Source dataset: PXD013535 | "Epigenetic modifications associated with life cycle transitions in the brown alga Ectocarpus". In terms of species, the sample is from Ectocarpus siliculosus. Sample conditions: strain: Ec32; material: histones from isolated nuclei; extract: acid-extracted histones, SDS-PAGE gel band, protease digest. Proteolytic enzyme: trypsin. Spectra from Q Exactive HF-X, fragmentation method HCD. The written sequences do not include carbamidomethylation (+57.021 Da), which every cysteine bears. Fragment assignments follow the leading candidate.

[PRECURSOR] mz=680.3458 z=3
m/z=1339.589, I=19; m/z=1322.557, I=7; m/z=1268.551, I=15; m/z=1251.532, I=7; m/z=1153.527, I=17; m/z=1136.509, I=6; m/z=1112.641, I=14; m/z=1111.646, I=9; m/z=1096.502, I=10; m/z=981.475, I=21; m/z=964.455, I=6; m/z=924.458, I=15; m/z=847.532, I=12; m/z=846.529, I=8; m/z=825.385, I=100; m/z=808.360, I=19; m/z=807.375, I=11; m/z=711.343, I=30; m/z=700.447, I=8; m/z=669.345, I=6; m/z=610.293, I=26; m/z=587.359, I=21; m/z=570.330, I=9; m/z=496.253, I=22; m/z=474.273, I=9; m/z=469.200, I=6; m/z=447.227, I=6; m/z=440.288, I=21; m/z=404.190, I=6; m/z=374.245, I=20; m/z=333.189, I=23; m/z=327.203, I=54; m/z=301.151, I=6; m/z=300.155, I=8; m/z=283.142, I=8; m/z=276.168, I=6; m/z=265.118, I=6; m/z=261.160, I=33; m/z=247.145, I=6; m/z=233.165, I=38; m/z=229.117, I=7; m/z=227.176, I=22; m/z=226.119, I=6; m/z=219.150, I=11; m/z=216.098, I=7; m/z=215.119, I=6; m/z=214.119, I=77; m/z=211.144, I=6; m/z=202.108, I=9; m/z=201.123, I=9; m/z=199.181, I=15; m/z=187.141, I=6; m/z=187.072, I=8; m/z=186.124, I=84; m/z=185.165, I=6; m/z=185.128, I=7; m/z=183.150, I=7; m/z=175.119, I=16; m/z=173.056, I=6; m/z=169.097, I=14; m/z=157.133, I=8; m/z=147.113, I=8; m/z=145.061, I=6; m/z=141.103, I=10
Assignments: 175.119 -> y1 | 276.168 -> y2 | 333.189 -> y3 | 496.253 -> y4 | 610.293 -> y5 | 711.343 -> y6 | 825.385 -> y7 | 924.458 -> y8 | 981.475 -> y9 | 1096.502 -> y10 | 1153.527 -> y11 | 1268.551 -> y12 | 1339.589 -> y13 | 214.119 -> b2 | 327.203 -> b3 | 440.288 -> b4 | 587.359 -> b5 | 700.447 -> b6 | 807.375 -> y7-H2O | 808.360 -> y7-NH3 | 404.190 -> y7-H2O^2 | 964.455 -> y9-NH3 | 1136.509 -> y11-NH3 | 1251.532 -> y12-NH3 | 1322.557 -> y13-NH3 | 570.330 -> b5-NH3 | 186.124 -> a2 | 145.061 -> internal DG-CO | 157.133 -> internal IA-CO | 173.056 -> internal DG | 185.128 -> internal IA | 187.072 -> internal AD | 199.181 -> internal IL-CO | 216.098 -> internal NT | 227.176 -> internal IL | 233.165 -> internal LF-CO | 261.160 -> internal LF | 300.155 -> internal IAD | 374.245 -> internal ILF | 447.227 -> internal FIAD
Interpretation: NVILFIADGN[Deamidated]GVNTNYGTR [98%]
PTMs: deamidation on N10
Elemental formula: C89H139N25O30
Calculated mass: 2038.0120 Da
Explained intensity: 81%
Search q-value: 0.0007
Protein: alkaline phosphatase (Esi_0002_0097, D7FQ12)
Location: 48-66
Species: Ectocarpus siliculosus
Residues whose order the peaks leave open: N1-V2